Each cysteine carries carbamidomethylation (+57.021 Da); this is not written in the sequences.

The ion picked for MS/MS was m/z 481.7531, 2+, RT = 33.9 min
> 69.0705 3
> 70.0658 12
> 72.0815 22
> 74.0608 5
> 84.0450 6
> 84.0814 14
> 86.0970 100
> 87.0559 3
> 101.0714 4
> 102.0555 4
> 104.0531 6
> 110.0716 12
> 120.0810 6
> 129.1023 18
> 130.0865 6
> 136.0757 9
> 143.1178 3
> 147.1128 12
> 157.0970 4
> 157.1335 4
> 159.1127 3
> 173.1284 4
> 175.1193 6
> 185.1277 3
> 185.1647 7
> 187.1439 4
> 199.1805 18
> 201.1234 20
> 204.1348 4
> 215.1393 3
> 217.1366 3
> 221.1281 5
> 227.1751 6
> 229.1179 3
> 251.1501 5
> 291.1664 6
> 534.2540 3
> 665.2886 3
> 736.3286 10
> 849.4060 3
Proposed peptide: ILAMNESGK - 99%
PTMs: none; Chemical formula: C40H71N11O14S; Theoretical neutral mass: 961.4903 Da; Error: +1.4 ppm; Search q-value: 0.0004; Neutral mass: 961.492 Da; Stretches of unproven order: N5-E6
Explained peaks:
  147.11 y1
  204.13 y2
  291.17 y3
  534.25 y5
  665.29 y6
  736.33 y7
  849.41 y8
  227.18 b2
  129.10 y1-H2O
  130.09 y1-NH3
  199.18 a2
  157.13 int. LA-CO
  185.13 int. LA
  84.05 immonium E-H2O
  84.08 immonium K-NH3
  86.10 immonium L/I
  87.06 immonium N
  102.06 immonium E
  104.05 immonium M

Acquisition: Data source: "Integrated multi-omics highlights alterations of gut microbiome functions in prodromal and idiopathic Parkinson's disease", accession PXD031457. Digested with trypsin. The instrument used was Q Exactive HF.